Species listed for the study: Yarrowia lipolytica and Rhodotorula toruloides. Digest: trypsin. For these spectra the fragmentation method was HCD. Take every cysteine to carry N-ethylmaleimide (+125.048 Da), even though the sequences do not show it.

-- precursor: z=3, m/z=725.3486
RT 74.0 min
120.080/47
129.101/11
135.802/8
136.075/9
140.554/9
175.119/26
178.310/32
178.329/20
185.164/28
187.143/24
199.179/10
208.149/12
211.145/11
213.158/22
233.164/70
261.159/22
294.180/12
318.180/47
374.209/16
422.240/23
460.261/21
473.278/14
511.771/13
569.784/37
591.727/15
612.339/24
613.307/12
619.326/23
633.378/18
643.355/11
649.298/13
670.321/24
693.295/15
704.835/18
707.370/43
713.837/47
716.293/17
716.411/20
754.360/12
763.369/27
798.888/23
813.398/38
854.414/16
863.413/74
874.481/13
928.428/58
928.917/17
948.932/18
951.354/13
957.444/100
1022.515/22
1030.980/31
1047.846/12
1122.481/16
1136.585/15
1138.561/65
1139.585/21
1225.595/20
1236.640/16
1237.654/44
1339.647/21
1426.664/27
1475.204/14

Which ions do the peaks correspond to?
ion	m/z
y17++	957.444
y15++	863.413
a2	233.164
y9	1138.561
y7	928.428
imm. F	120.080
b3	318.180
y12++	713.837
y6	813.398
y9++	569.784
y18++	1030.980
y13++	763.369
y12	1426.664
y1	175.119
y11++	670.321
y14++	798.888
b2	261.159
y11	1339.647
y3	460.261
y10	1225.595
y12-H2O++	704.835
y17-NH3++	948.932
y15-H2O++	854.414
b6	649.298
y13-H2O++	754.360
y10++	613.307
internal PI	211.145

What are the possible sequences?
1. LFGMEAVSNSPIDSHEWVR 0.99

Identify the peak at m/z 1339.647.
At m/z 1339.647: y11, corresponding to the last 11 residues (NSPIDSHEWVR), charge 1+.

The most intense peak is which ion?
m/z 957.444 represents y17++, namely the last 17 residues (GMEAVSNSPIDSHEWVR), charge 2+.